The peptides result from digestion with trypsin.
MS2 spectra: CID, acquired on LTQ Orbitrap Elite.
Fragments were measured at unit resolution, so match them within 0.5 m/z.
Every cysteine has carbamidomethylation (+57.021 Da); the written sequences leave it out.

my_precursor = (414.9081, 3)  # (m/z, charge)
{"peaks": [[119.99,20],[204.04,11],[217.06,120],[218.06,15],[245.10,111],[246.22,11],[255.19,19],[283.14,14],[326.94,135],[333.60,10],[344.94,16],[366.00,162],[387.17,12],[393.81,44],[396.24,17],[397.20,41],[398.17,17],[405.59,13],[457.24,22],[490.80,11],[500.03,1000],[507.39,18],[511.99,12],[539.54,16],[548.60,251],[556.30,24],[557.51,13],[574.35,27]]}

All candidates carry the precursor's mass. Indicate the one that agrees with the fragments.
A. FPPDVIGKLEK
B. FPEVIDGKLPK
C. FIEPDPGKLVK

The answer is A. b and y ion matches: 7 for A, 3 for B and 2 for C.

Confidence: confident
Peak assignments: 217.06 = a2, 245.10 = b2, 366.00 = y10^3+, 393.81 = y7^2+, 457.24 = b4, 500.03 = y9^2+, 548.60 = y10^2+, 556.30 = b5, 574.35 = y5